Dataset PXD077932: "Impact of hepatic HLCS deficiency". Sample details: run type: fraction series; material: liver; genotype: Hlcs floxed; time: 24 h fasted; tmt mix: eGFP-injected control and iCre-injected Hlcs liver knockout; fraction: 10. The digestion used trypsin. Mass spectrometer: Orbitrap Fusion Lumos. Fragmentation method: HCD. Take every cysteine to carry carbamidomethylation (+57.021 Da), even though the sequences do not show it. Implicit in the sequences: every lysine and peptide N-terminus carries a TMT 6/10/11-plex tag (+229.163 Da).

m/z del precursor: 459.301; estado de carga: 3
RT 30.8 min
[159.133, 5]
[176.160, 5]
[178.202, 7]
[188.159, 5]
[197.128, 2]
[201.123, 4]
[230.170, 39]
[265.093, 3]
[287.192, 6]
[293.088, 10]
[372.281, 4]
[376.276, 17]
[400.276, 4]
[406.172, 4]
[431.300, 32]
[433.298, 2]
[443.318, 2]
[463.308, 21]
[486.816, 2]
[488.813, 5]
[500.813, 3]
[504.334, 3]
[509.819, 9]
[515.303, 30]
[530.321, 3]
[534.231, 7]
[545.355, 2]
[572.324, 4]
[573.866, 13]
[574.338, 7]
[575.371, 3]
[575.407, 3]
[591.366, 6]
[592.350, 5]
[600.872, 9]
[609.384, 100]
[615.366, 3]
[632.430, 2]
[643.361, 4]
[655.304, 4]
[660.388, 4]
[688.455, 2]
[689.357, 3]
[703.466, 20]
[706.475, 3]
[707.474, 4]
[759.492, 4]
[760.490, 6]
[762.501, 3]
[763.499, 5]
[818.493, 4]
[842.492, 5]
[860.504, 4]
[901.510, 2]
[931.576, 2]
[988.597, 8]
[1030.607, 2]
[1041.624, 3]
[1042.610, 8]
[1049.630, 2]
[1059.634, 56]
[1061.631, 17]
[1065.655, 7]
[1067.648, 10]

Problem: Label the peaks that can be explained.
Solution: 376.276 -> y1 +K; 431.300 -> y4 2+ +GAK; 488.813 -> y5 2+ +D; 545.355 -> y6 2+ +L; 287.192 -> b1 +G; 400.276 -> b2 +L; 515.303 -> b3 +D; 572.324 -> b4 +G; 643.361 -> b5 +A; 500.813 -> b6 2+ +K; 372.281 -> a2; 615.366 -> a5; 230.170 -> intact tag

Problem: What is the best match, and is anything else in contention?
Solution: GLDGAKK
Certainty: 99%

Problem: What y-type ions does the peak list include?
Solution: y1, y4, y5 and y6.